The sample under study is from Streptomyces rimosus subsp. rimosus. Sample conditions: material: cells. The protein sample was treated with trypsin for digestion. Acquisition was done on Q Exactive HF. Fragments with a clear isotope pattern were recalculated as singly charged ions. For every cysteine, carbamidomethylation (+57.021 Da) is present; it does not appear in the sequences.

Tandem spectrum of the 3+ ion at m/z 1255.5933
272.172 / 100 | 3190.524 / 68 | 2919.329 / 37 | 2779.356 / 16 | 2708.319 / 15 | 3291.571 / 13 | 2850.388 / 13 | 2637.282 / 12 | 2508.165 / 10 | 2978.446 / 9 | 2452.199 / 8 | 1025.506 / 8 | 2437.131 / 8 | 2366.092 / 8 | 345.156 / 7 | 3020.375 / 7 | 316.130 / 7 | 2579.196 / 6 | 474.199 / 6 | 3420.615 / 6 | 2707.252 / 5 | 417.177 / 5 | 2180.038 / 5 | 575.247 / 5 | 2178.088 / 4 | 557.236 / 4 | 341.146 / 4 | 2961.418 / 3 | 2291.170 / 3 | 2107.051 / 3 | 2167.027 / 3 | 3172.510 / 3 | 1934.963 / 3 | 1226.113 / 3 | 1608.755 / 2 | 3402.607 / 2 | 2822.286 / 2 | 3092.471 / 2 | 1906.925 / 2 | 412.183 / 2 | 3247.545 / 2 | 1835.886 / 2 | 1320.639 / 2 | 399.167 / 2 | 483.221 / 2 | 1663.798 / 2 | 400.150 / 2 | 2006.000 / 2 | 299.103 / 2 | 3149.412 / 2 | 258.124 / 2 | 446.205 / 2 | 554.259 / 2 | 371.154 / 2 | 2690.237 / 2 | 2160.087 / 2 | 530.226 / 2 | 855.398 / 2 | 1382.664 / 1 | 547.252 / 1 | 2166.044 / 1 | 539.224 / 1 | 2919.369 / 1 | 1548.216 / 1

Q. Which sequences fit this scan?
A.
1. SAWETPDQAAAWCLATAGLRPEELDAVAYSFDPR: near certain

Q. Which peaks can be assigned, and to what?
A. 258.12 -> internal AW, 272.17 -> y2, 316.13 -> internal WE, 341.15 -> internal PDQ, 345.16 -> b3, 399.17 -> internal WET-H2O, 412.18 -> internal PDQA, 417.18 -> internal WET, 446.21 -> a4, 474.20 -> b4, 483.22 -> internal PDQAA, 547.25 -> a5, 554.26 -> internal PDQAAA, 557.24 -> b5-H2O, 575.25 -> b5, 855.40 -> y7, 1025.51 -> y9, 1226.11 -> y22 2+, 1382.66 -> y12, 1608.76 -> y14, 1934.96 -> y17, 2006.00 -> y18, 2107.05 -> y19, 2160.09 -> y20-H2O, 2178.09 -> y20, 2291.17 -> y21, 2366.09 -> b22-NH3, 2637.28 -> y23, 2708.32 -> y24, 2779.36 -> y25, 2850.39 -> y26, 2961.42 -> y27-NH3, 2978.45 -> y27, 3172.51 -> y29-H2O, 3190.52 -> y29, 3291.57 -> y30, 3402.61 -> y31-H2O, 3420.62 -> y31

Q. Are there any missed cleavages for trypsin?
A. None.

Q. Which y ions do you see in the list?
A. y2, y7, y9, y12, y14, y17, y18, y19, y20, y21, y22, y23, y24, y25, y26, y27, y29, y30 and y31.

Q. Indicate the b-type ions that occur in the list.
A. b3, b4 and b5.